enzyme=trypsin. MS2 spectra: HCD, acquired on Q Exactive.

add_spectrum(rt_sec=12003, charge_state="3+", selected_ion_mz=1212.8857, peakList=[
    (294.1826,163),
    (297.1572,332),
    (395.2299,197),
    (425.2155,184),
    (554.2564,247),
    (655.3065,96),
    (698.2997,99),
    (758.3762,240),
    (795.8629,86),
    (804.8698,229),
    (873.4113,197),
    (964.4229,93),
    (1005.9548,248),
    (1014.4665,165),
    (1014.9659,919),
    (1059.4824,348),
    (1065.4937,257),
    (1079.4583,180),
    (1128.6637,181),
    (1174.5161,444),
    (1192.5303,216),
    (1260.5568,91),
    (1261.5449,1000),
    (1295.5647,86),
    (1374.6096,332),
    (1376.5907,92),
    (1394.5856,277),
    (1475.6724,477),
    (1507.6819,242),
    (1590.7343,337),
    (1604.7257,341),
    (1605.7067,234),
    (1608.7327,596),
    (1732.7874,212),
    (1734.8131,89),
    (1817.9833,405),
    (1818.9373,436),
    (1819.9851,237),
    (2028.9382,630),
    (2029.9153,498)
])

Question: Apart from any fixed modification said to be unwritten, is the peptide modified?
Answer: Yes - deamidation on Q27.

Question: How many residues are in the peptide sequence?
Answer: Number of residues: 31.

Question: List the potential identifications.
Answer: EALKDEYDDLSDLTPAQQETLSDWDSQ[+0.9840]FTFK
Confidence: 95%
Other contenders: -

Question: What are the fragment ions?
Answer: 294.18 y_2; 297.16 internal-PAQ; 395.23 y_3; 425.22 internal-PAQQ; 554.26 internal-PAQQE; 655.31 internal-PAQQET; 758.38 y_6; 795.86 b_14-H2O 2+; 804.87 b_14 2+; 873.41 y_7; 964.42 b_8; 1005.95 y_17-H2O 2+; 1014.97 y_17 2+; 1059.48 y_8; 1065.49 y_18 2+; 1079.46 b_9; 1174.52 y_9; 1192.53 b_10; 1261.54 y_10; 1374.61 y_11; 1376.59 b_12-H2O; 1394.59 b_12; 1475.67 y_12; 1507.68 b_13; 1590.73 b_14-H2O; 1604.73 y_13; 1608.73 b_14; 1732.79 y_14; 2028.94 y_17